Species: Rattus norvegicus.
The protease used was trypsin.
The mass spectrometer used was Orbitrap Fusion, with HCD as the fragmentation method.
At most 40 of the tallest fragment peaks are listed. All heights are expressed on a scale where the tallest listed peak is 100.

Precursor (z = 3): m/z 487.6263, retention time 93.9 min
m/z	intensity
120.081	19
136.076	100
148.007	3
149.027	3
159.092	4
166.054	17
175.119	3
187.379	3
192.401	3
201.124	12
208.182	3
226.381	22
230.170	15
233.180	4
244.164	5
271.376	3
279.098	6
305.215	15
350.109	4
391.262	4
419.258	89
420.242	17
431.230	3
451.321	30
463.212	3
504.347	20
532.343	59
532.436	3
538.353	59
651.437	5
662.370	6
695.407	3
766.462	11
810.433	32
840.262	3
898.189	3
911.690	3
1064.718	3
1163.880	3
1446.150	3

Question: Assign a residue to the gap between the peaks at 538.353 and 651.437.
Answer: The gap comes to 113.084. The residue that fits is leucine or isoleucine (L/I), residue mass 113.084.

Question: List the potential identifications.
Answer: [TMTpro]-NIYDISK[TMTpro], probability 98%

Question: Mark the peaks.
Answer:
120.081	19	n/a
136.076	100	imm(Y)
148.007	3	n/a
149.027	3	n/a
159.092	4	n/a
166.054	17	n/a
175.119	3	n/a
187.379	3	n/a
192.401	3	n/a
201.124	12	int(IS)
208.182	3	n/a
226.381	22	n/a
230.170	15	n/a
233.180	4	n/a
244.164	5	n/a
271.376	3	n/a
279.098	6	int(YD)
305.215	15	cleaved tag
350.109	4	n/a
391.262	4	a1
419.258	89	b1
420.242	17	n/a
431.230	3	n/a
451.321	30	y1
463.212	3	n/a
504.347	20	a2
532.343	59	b2
532.436	3	n/a
538.353	59	y2
651.437	5	y3
662.370	6	n/a
695.407	3	b3
766.462	11	y4
810.433	32	b4
840.262	3	n/a
898.189	3	n/a
911.690	3	n/a
1064.718	3	n/a
1163.880	3	n/a
1446.150	3	n/a

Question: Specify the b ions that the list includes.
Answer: b1, b2, b3 and b4.

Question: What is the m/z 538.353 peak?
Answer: m/z 538.353 is y2: the last 2 residues (SK), charge 1+.

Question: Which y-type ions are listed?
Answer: y1, y2, y3 and y4.